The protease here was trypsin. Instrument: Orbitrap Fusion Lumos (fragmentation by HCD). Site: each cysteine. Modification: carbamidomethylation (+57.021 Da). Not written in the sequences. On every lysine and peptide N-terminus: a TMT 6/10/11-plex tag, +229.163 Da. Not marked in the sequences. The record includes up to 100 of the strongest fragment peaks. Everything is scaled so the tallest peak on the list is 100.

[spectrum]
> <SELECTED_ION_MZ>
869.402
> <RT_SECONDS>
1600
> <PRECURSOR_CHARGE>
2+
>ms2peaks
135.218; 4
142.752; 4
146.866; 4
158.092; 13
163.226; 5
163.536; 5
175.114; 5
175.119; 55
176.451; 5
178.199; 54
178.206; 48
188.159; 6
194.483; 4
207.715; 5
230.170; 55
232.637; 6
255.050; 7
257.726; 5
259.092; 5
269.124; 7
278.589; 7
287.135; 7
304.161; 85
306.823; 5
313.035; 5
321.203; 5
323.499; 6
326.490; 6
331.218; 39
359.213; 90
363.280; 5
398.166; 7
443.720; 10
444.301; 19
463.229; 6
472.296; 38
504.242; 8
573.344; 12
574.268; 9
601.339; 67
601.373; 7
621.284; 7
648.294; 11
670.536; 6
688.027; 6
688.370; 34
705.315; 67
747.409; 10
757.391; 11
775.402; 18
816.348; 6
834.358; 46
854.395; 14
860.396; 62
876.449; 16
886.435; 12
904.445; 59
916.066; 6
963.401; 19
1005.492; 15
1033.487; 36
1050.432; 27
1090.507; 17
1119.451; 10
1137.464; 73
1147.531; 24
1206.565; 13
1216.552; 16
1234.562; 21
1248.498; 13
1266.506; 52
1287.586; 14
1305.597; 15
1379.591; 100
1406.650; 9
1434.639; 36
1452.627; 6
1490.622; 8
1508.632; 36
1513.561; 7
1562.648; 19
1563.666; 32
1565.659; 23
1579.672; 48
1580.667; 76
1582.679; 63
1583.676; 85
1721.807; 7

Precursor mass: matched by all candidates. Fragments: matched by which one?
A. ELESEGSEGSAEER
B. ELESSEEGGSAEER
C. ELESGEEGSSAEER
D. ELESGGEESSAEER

The answer is B, ELESSEEGGSAEER. b and y ions matched to peaks: 18 for A, 23 for B, 16 for C and 16 for D.

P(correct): 99%
Fragment assignments: 175.119 is y1; 304.161 is y2; 504.242 is y4; 648.294 is y6; 705.315 is y7; 834.358 is y8; 963.401 is y9; 1050.432 is y10; 1137.464 is y11; 1266.506 is y12; 1379.591 is y13; 359.213 is b1; 472.296 is b2; 601.339 is b3; 688.370 is b4; 775.402 is b5; 904.445 is b6; 1033.487 is b7; 1090.507 is b8; 1147.531 is b9; 1234.562 is b10; 1305.597 is b11; 1434.639 is b12; 158.092 is y1-NH3; 287.135 is y2-NH3; 816.348 is y8-H2O; 1119.451 is y11-H2O; 1248.498 is y12-H2O; 757.391 is b5-H2O; 886.435 is b6-H2O; 1216.552 is b10-H2O; 1287.586 is b11-H2O; 331.218 is a1; 444.301 is a2; 573.344 is a3; 747.409 is a5; 876.449 is a6; 1005.492 is a7; 1206.565 is a10; 1406.650 is a12; 860.396 is parent-H2O^2; 259.092 is internal EE; 230.170 is whole tag